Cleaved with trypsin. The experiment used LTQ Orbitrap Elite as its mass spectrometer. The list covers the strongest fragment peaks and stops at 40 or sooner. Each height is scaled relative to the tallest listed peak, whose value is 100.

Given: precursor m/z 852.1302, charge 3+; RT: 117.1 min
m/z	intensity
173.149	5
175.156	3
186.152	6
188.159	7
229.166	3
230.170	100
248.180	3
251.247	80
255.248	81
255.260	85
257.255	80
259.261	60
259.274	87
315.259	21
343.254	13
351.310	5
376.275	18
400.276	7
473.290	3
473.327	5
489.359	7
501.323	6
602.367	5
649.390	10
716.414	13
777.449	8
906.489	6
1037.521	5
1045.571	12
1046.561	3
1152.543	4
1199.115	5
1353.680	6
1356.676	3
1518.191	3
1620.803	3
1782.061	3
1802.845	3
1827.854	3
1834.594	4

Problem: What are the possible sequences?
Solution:
1. (tmt)-IGTTNLTDK(tmt)DMEQC(cam)LK(tmt): 99%

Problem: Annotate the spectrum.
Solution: whole tag 230.170, a1 315.259, b1 343.254, y1 376.275, b2 400.276, a3 473.327, y2 489.359, b3 501.323, b4 602.367, y3 649.390, b5 716.414, y4 777.449, y5 906.489, y6 1037.521, b8 1045.571

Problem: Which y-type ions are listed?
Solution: y1, y2, y3, y4, y5 and y6.

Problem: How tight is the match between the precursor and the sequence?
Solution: Since the calculated m/z is 852.1323, the error works out to -2.5 ppm.

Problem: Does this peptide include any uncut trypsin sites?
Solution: Missed after K9; count 1.